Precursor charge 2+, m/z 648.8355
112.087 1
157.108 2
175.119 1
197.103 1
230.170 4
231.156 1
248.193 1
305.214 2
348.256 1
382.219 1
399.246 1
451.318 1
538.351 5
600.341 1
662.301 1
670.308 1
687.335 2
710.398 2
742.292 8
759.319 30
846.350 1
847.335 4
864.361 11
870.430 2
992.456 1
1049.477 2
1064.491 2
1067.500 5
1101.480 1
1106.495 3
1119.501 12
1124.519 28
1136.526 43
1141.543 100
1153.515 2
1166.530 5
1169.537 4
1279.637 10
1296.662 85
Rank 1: RGNVC(cam)GDSK(tmtpro) (confidence 80%)
Precursor neutral mass: 1295.656 Da
Annotated peaks: R-NH3 immonium 112.087, b2-NH3 197.103, tag ion 305.214, y1 451.318, y2 538.351, y4 710.398, b7-NH3 742.292, b7 759.319, b8 846.350, y5 870.430, precursor 1296.662

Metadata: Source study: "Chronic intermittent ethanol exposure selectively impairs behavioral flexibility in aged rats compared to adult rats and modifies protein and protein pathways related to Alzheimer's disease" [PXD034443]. Species sampled: Rattus norvegicus. Conditions of this sample: material: hippocampus; time: aged (70 weeks old at start); extract: phosphopeptide enrichment; tmt mix: ethanol gavage and water gavage rats; fraction: 5. Enzyme used for proteolysis: trypsin. Instrument | Q Exactive HF.